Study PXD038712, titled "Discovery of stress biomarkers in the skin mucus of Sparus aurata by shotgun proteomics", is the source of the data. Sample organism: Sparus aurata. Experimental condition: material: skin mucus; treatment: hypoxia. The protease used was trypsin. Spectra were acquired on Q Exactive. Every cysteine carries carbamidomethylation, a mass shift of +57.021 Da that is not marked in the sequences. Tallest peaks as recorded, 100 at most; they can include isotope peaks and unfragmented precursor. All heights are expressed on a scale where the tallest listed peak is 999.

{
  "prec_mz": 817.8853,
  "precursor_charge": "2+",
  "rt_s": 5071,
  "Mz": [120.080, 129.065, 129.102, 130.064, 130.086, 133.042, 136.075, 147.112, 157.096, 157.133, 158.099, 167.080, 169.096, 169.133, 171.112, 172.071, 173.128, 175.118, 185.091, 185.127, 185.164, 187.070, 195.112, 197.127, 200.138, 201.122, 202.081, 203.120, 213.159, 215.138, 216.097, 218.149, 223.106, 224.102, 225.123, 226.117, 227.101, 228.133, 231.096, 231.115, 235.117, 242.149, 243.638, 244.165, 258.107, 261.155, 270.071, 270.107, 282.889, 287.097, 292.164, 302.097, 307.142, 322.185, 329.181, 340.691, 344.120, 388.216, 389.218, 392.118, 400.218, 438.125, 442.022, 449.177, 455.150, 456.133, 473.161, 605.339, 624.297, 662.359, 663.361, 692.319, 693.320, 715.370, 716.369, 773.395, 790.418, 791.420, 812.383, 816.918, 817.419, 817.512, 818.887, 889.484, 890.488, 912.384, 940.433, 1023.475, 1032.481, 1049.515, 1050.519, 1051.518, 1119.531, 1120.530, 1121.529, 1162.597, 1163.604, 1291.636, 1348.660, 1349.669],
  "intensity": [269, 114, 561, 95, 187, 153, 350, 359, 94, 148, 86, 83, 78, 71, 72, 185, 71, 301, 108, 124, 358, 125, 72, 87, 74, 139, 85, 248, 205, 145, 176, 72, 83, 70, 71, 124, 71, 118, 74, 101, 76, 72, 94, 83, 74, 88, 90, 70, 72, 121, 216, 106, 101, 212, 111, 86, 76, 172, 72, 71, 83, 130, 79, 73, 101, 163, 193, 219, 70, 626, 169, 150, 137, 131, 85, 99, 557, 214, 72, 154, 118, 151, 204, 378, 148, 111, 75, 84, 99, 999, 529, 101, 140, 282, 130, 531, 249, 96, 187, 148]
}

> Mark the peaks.
y1 +R 175.118, y2 +F 322.185, y5 +PSV 605.339, y6 +G 662.359, y7 +Q 790.418, y8 +V 889.484, y9 +C 1049.515, y10 +I 1162.597, y11 +E 1291.636, y12 +G 1348.660, b2 +NG 172.071, b3 +D 287.097, b4 +G 344.120, b5 +E 473.161, y7-NH3 773.395, y9-NH3 1032.481, b3-NH3 270.071, b5-H2O 455.150, b5-NH3 456.133, int DGE 302.097, F immonium 120.080, C(cam) immonium 133.042, y6 isotope 663.361, y7 isotope 791.420, y8 isotope 890.488, y9 isotope 1050.519, y9 2nd isotope 1051.518, y10 isotope 1163.604, y12 isotope 1349.669

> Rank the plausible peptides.
- NGDGEICVQGPSVFR - high